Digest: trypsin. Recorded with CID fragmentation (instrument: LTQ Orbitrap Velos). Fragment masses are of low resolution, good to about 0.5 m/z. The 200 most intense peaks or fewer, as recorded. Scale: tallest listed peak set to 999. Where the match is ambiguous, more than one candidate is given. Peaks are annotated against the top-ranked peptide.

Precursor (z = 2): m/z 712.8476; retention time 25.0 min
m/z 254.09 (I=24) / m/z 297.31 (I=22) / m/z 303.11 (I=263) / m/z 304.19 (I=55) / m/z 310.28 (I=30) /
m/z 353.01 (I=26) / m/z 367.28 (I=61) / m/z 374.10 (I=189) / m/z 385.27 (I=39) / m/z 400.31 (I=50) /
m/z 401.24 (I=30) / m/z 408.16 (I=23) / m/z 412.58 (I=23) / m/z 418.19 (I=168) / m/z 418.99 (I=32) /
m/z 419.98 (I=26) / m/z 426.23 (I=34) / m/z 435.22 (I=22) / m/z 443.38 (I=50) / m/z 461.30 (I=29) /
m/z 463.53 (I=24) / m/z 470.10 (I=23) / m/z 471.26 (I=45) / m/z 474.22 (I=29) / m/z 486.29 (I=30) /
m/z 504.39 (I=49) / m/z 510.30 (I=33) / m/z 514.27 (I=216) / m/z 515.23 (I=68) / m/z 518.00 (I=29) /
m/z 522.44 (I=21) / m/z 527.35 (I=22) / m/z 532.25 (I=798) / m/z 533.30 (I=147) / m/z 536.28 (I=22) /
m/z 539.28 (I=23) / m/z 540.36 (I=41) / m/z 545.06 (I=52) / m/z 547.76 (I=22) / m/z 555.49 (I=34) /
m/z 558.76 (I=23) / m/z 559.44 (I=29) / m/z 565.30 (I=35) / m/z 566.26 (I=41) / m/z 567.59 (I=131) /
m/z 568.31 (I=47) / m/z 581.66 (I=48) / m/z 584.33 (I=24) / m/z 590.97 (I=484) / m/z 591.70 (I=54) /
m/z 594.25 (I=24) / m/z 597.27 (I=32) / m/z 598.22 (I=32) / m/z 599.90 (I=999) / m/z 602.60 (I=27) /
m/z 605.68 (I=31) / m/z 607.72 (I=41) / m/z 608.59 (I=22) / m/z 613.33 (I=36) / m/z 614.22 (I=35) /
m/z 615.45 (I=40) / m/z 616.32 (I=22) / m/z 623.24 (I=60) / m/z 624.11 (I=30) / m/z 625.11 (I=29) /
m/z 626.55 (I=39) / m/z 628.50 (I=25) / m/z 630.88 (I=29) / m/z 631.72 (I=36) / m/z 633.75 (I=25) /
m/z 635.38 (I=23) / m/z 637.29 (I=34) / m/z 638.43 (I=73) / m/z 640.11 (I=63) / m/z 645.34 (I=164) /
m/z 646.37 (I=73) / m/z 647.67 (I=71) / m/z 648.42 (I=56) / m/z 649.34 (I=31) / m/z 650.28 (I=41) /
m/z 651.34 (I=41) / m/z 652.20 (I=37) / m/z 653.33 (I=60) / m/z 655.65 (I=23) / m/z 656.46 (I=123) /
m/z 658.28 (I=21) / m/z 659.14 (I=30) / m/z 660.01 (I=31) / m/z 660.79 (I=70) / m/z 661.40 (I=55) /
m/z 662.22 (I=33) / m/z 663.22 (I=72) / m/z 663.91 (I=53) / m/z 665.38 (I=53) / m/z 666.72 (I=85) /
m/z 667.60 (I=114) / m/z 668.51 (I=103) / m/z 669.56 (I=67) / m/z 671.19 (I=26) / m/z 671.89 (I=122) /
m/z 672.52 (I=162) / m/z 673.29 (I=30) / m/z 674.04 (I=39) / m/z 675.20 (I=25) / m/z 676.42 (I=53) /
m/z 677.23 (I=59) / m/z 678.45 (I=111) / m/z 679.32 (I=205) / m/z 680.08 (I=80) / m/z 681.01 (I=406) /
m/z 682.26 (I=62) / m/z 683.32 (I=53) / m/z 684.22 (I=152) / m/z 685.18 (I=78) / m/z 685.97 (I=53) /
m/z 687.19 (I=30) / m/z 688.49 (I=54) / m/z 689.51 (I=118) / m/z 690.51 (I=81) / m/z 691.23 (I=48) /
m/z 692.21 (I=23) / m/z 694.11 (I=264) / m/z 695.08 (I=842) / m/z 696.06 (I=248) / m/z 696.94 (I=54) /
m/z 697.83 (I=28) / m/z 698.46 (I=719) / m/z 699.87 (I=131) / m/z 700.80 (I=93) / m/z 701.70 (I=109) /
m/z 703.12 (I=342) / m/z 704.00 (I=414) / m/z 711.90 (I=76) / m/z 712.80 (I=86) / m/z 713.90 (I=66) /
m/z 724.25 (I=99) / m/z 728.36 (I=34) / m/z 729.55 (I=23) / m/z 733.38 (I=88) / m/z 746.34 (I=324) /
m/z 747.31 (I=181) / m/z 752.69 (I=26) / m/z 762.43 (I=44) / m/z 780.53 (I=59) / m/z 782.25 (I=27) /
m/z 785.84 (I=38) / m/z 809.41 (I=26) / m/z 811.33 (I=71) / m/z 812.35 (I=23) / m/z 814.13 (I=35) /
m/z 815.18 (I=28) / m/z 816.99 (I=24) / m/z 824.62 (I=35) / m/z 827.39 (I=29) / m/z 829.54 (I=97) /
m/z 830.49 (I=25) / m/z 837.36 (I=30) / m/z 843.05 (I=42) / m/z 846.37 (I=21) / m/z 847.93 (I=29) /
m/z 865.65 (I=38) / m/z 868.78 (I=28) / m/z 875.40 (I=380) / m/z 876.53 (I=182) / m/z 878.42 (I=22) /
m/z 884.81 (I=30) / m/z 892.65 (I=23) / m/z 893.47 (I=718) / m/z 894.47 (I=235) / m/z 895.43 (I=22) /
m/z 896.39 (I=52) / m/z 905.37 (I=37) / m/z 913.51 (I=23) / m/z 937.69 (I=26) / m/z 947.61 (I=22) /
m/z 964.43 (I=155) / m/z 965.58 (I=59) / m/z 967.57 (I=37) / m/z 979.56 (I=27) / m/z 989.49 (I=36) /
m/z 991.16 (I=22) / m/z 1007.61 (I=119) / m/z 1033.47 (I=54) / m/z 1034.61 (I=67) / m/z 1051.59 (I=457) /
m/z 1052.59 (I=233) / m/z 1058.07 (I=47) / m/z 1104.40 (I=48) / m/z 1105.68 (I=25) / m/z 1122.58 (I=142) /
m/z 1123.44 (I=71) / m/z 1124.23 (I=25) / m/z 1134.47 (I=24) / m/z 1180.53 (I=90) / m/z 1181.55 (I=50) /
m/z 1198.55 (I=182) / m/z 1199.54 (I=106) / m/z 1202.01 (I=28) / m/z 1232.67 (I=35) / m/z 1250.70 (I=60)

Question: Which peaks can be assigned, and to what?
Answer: 303.11 [y2 +QR] | 418.19 [y3 +D] | 645.34 [y5 +IN] | 746.34 [y6 +T] | 893.47 [y7 +M[Oxidation]] | 964.43 [y8 +A] | 1051.59 [y9 +S] | 1198.55 [y10 +M[Oxidation]] | 599.90 [y10²⁺] | 656.46 [y11²⁺ +I] | 461.30 [b4] | 679.32 [b6 +AM[Oxidation]] | 1007.61 [b9 +TIN] | 1122.58 [b10 +D] | 728.36 [y6-H2O] | 1033.47 [y9-H2O] | 1180.53 [y10-H2O] | 875.40 [b8-H2O] | 989.49 [b9-H2O] | 374.10 [b3 or y6²⁺] | 514.27 [b5-H2O or y4-H2O] | 532.25 [y4 or b5] | 704.00 [precursor-H2O²⁺] | 646.37 [y5+i] | 747.31 [y6+i] | 876.53 [b8-H2O+i] | 894.47 [y7+i] | 965.58 [y8+i] | 1052.59 [y9+i] | 1123.44 [b10+i] | 1199.54 [y10+i]

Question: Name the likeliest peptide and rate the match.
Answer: IIM[Oxidation]SAM[Oxidation]TINDQR
Probability: 99%
Lower-ranked matches: none close